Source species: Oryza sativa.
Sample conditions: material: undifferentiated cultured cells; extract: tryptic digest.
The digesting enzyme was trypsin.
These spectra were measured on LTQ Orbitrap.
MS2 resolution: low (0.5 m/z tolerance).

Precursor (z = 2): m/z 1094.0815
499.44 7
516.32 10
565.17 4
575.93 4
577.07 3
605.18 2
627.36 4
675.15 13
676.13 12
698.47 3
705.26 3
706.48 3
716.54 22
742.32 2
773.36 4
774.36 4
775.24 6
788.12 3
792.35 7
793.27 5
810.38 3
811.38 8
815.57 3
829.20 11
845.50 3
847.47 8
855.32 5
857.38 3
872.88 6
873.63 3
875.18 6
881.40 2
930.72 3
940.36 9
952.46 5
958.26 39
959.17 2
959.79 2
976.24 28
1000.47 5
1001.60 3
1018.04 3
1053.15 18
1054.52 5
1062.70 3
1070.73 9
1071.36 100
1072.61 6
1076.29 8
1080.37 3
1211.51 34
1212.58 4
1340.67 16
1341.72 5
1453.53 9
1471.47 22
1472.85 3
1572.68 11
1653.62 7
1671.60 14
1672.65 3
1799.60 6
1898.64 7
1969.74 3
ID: TILASETMEIPEGVTVQVAAK
Est. probability: 99%
Modified residues: none; Elemental formula: C95H163N23O33S; Monoisotopic mass: 2186.1504 Da; Precursor error: -0.9 ppm; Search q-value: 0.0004; Protein's organism: Oryza sativa; Order not shown by the fragments: T1-M8, I10-G13, V14-V16, V18-A19, A20-K21
Peak labels: 516.32 (y5); 815.57 (y8); 1211.51 (y12); 1340.67 (y13); 847.47 (b8); 976.24 (b9); 1671.60 (b16); 1799.60 (b17); 1969.74 (b19); 855.32 (y9-NH3); 1080.37 (y11-H2O); 829.20 (b8-H2O); 958.26 (b9-H2O); 1071.36 (b10-H2O); 1453.53 (b14-H2O); 1653.62 (b16-H2O); 716.54 (y7 or b7); 1471.47 (b14 or y14); 1572.68 (y15 or b15); 959.17 (b9-H2O iso1); 1212.58 (y12 iso1); 1341.72 (y13 iso1); 1672.65 (b16 iso1)